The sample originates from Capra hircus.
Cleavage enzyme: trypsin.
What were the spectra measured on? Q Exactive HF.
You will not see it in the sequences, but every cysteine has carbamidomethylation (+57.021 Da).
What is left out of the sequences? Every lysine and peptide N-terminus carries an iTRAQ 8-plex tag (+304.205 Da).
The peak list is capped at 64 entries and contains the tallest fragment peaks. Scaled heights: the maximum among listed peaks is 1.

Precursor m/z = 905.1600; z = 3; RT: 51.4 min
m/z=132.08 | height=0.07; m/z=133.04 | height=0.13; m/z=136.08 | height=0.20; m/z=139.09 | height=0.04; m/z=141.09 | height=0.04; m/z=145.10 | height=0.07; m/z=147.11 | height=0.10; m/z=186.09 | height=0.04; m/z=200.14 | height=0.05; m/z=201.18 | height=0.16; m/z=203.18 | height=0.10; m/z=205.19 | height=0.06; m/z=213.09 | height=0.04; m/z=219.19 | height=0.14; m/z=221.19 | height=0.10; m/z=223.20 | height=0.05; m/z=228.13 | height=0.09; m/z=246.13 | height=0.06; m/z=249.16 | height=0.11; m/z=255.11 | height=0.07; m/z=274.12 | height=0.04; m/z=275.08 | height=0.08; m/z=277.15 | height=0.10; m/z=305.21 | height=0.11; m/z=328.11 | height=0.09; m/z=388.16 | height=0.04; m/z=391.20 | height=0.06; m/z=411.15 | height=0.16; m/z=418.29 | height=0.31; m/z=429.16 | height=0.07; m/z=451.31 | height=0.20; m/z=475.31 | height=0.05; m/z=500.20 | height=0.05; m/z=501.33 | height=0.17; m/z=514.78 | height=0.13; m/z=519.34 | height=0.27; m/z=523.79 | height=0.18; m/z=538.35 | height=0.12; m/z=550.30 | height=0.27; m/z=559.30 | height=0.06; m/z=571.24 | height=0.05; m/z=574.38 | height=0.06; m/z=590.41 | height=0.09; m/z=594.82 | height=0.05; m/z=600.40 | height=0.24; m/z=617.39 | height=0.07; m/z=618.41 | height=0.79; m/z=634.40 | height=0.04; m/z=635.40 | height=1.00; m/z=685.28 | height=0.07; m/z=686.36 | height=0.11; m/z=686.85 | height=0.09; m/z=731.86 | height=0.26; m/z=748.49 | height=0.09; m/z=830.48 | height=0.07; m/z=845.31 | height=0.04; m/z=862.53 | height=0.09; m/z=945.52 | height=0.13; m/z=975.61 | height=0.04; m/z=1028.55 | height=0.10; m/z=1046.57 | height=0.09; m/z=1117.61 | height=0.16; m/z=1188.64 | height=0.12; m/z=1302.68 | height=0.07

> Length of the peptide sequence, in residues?
The peptide has 19 residues.

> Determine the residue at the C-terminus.
Lysine, K.

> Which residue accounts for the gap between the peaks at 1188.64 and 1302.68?
With a residue mass of 114.04, asparagine (N) matches the gap of 114.04.

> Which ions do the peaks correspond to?
- Imm-C(cam), 133.04
- Imm-Y, 136.08
- int. AN, 186.09
- int. LN-CO, 200.14
- int. PD, 213.09
- int. LN, 228.13
- int. CL-CO, 246.13
- int. LY-CO, 249.16
- int. CL, 274.12
- int. NC, 275.08
- int. LY, 277.15
- int. PDD, 328.11
- int. NCL, 388.16
- int. YLN, 391.20
- b1, 418.29
- int. PDDT, 429.16
- y1, 451.31
- int. PDDTA, 500.20
- b2-H2O, 501.33
- b2, 519.34
- y2, 538.35
- int. PDDTAA, 571.24
- a3, 590.41
- b3-H2O, 600.40
- y3-H2O, 617.39
- b3, 618.41
- y3, 635.40
- y4, 748.49
- b5, 830.48
- y5, 862.53
- b6, 945.52
- y6, 975.61
- b7-H2O, 1028.55
- b7, 1046.57
- b8, 1117.61
- b9, 1188.64
- b10, 1302.68

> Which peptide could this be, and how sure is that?
LTVPDDTAANCLYLNIPSK (prob. 99%)

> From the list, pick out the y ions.
y1, y2, y3, y4, y5 and y6.

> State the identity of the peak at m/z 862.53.
The peak at m/z 862.53 is y5: the last 5 residues (NIPSK), charge 1+.

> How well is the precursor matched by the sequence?
With a calculated m/z of 905.1612, the error comes to -1.3 ppm.

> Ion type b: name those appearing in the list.
b1, b2, b3, b5, b6, b7, b8, b9 and b10.